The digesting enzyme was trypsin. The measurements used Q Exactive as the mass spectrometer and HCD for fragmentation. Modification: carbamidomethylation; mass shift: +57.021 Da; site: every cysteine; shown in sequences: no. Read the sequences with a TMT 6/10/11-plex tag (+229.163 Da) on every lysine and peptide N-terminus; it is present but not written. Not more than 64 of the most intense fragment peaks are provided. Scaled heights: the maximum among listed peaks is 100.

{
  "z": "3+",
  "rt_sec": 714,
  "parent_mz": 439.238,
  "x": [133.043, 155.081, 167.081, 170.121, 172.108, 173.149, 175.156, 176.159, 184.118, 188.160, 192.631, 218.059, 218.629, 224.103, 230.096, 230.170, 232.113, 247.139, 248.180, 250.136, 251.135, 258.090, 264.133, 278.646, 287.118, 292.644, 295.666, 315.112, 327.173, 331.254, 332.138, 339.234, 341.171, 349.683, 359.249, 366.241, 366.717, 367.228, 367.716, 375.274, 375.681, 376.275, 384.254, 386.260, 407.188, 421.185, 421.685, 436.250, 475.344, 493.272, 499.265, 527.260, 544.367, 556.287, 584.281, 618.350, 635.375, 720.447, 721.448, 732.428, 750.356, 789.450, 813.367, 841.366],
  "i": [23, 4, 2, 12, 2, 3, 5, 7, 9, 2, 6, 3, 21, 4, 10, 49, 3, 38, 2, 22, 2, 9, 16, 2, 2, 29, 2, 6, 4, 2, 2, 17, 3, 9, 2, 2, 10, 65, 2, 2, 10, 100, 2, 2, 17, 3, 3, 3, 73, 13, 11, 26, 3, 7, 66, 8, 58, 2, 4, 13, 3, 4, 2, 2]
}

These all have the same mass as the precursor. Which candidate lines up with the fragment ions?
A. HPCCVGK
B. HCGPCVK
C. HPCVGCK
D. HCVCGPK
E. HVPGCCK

Option B: HCGPCVK.

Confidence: 99%
Interpreted peaks: {"133.04": "immonium C(cam)", "155.08": "internal-GP", "184.12": "b1++", "218.06": "internal-CG", "230.10": "internal-PC-CO", "230.17": "intact tag", "258.09": "internal-PC", "264.13": "b2++", "292.64": "b3++", "315.11": "internal-CGP", "339.23": "a1", "341.17": "b4++", "359.25": "y1-NH3", "366.72": "y4++", "367.23": "b1", "376.28": "y1", "421.19": "b5++", "421.69": "b5++ M+1", "475.34": "y2", "499.27": "a2", "527.26": "b2", "556.29": "a3", "584.28": "b3", "618.35": "y3-NH3", "635.38": "y3", "732.43": "y4", "789.45": "y5", "813.37": "a5", "841.37": "b5"}